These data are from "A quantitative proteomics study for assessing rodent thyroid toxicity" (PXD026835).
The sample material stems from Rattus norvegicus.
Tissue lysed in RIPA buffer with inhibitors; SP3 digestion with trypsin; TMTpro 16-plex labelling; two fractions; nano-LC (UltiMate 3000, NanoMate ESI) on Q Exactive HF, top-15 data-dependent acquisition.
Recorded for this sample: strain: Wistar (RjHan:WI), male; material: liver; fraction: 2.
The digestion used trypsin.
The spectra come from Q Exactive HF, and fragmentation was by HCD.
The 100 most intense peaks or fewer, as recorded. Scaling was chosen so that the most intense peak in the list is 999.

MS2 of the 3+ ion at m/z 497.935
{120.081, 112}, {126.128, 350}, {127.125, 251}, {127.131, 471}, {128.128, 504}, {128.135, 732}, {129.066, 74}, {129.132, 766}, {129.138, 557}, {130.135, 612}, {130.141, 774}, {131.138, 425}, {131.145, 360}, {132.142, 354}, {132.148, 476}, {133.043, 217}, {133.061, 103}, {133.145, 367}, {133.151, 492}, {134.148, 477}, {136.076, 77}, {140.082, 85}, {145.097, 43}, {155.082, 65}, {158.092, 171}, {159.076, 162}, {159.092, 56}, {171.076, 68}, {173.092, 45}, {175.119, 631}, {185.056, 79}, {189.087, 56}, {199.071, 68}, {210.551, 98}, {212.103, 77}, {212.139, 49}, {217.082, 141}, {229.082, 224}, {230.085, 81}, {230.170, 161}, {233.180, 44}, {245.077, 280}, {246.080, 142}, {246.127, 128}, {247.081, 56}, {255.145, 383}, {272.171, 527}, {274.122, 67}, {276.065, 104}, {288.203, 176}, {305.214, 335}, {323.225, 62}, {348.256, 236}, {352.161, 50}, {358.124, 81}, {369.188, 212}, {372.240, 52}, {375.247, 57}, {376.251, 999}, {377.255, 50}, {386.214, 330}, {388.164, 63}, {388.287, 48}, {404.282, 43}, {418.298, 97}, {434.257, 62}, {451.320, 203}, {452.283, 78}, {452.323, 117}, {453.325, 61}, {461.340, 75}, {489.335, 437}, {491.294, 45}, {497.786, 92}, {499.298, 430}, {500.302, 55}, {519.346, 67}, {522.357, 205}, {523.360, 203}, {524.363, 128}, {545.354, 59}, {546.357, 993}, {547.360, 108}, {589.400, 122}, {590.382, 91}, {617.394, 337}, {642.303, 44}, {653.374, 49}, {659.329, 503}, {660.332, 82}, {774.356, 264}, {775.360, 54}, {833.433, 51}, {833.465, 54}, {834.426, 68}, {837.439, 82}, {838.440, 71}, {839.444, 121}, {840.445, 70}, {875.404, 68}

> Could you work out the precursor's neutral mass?
That works out to 1490.783 Da: (m/z − 1.00728) × 3.

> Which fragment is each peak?
y1+ = 175.119, y2+ = 272.171, y3+ = 386.214, y5+ = 659.329, y6+ = 774.356, y7+ = 875.404, b1+ = 376.251, b2+ = 489.335, b3+ = 546.357, b4+ = 617.394, b6+ = 833.465, y1-NH3+ = 158.092, y2-NH3+ = 255.145, y3-NH3+ = 369.188, y5-NH3+ = 642.303, a1+ = 348.256, a2+ = 461.340, a4+ = 589.400, internal GA = 129.066, internal AT-CO = 145.097, internal AT-H2O = 155.082, internal AT = 173.092, internal TD-CO = 189.087, internal TD-H2O = 199.071, internal NP = 212.103, internal TD = 217.082, internal C(cam)L-CO = 246.127, internal C(cam)L = 274.122, internal DC(cam) = 276.065, internal C(cam)LN = 388.164, Imm-C(cam) = 133.043, whole tag = 305.214, reporter ion = 126.128, reporter ion = 127.125, reporter ion = 127.131, reporter ion = 128.128, reporter ion = 128.135, reporter ion = 129.132, reporter ion = 129.138, reporter ion = 130.135, reporter ion = 130.141, reporter ion = 131.138, reporter ion = 131.145, reporter ion = 132.142, reporter ion = 132.148, reporter ion = 133.145, reporter ion = 133.151, reporter ion = 134.148, b1+ M+1 = 377.255, b3+ M+1 = 547.360, y5+ M+1 = 660.332, y6+ M+1 = 775.360

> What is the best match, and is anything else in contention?
1. (tmtpro)-ALGATDC(cam)LNPR (confidence 99%)

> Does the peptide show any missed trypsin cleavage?
Missed cleavages: none.

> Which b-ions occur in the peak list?
b1, b2, b3, b4 and b6.